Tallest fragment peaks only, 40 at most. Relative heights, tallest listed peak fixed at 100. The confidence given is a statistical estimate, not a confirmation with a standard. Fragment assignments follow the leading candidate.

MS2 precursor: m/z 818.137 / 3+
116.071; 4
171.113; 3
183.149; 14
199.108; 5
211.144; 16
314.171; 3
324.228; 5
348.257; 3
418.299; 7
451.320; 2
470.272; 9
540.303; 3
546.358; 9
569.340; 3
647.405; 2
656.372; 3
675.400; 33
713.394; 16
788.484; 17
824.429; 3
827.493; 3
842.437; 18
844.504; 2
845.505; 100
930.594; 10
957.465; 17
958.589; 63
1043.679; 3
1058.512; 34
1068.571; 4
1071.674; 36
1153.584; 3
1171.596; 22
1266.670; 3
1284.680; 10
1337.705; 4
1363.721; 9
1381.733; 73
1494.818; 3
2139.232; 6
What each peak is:
y1: 116.071
LG internal: 171.113
LP-CO internal: 183.149
y2-H2O: 199.108
LP internal: 211.144
y3: 314.171
LLP internal: 324.228
b1: 418.299
y4: 470.272
PLLTD internal: 540.303
b2: 546.358
y5: 569.340
a3: 647.405
y6: 656.372
b3: 675.400
y7: 713.394
b4: 788.484
y8-H2O: 824.429
b5-H2O: 827.493
y8: 842.437
b5: 845.505
a6: 930.594
y9: 957.465
b6: 958.589
a7: 1043.679
y10: 1058.512
b7: 1071.674
y11-H2O: 1153.584
y11: 1171.596
y12-H2O: 1266.670
y12: 1284.680
y13-H2O: 1363.721
y13: 1381.733
y14: 1494.818
b17: 2139.232
Call: [+304.2071]-LQELGLLPLLTDEGSVRPTP 99%
Molecular formula: C104[13C]7H187N25[15N]2O34 | Share of listed intensity explained: 97% | Backbone bonds with an ion: 18 of 19 | Protein's organism: Rattus norvegicus

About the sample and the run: Sampled organism(s): Rattus norvegicus. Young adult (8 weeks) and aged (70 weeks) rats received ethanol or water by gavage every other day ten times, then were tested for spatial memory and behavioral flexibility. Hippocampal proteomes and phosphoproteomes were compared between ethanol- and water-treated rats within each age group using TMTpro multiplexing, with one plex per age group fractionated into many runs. Conditions of this sample: material: hippocampus; time: young adult (8 weeks old at start); tmt mix: ethanol gavage and water gavage rats; fraction: 10. The digestion used trypsin. Spectra from Q Exactive HF.